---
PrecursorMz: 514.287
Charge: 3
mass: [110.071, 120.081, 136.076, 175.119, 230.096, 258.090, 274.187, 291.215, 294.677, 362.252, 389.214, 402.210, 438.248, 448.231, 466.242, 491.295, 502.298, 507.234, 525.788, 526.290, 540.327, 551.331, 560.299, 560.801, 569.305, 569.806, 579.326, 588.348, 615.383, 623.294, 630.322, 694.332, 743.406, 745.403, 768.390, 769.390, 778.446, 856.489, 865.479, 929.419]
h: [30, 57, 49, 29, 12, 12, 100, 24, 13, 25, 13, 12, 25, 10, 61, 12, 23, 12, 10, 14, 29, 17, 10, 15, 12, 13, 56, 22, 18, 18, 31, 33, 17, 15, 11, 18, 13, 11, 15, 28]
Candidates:
#1 (itraq4)-SSFLPSYIIDVR 99%
Mods: an iTRAQ 4-plex tag on the N-terminus; Theoretical neutral mass: 1539.8419 Da; Intensity explained: 53%; Backbone bonds with an ion: 9 of 11; Taxon: Mus musculus; Measured neutral mass: 1539.839 Da
Peak annotations: 120.081 (imm F) | 136.076 (imm Y) | 175.119 (y1) | 274.187 (y2) | 389.214 (y3) | 438.248 (a3) | 448.231 (b3-H2O) | 466.242 (b3) | 502.298 (y4) | 551.331 (a4) | 579.326 (b4) | 615.383 (y5) | 745.403 (b6-H2O) | 778.446 (y6) | 865.479 (y7)

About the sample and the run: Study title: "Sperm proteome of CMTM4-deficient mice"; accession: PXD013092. Derived from Mus musculus. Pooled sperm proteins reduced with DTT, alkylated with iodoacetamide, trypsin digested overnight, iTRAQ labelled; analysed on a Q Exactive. Experimental condition: material: sperm; itraq mix: Cmtm4 knockout and wild type. The protease here was trypsin. Mass spectrometer used: Q Exactive.